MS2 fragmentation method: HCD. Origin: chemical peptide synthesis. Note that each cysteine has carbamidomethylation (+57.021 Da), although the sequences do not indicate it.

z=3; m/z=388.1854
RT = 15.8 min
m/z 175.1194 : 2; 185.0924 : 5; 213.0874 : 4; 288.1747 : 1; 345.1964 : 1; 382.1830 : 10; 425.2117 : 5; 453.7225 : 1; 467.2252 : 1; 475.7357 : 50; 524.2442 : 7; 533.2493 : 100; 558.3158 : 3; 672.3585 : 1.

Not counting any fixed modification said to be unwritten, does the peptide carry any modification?
No, there is none to report.

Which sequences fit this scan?
PDTCNPRFR
Match probability: 99%

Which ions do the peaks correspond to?
175.1194 y1, 288.1747 y4^2, 345.1964 y5^2, 425.2117 y6^2, 475.7357 y7^2, 533.2493 y8^2, 213.0874 b2, 558.3158 y4-NH3, 672.3585 y5-NH3, 467.2252 y7-NH3^2, 524.2442 y8-H2O^2, 185.0924 a2, 382.1830 parent-H2O^3

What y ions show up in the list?
y1, y4, y5, y6, y7 and y8.